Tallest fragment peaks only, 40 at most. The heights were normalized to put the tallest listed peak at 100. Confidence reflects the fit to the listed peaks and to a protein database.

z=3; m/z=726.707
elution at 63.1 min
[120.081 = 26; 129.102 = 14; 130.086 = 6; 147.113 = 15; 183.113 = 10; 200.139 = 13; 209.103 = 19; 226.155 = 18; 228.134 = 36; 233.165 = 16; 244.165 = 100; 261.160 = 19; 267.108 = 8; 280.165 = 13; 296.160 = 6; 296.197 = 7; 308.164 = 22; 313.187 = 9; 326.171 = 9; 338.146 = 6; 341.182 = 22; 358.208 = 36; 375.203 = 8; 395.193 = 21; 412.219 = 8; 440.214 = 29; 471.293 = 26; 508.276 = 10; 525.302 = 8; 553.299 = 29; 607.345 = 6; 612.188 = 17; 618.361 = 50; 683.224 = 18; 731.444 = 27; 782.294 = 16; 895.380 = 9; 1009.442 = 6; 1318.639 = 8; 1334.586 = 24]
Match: M[Oxidation]IQGSRNFPGDDLLVQMIK (prob. 60%) / VTSRRYTAPSSSTTSAPSPPK (prob. 15%)
Measured neutral mass: 2177.099 Da
Peaks accounted for under the best match: 120.08 = imm(F), 129.10 = y1-H2O, 130.09 = y1-NH3, 147.11 = y1, 618.36 = y5, 731.44 = y6, 1334.59 = b12

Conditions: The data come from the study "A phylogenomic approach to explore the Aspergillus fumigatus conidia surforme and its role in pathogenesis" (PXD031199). The peptides come from proteins digested with trypsin. Instrument | Q Exactive HF.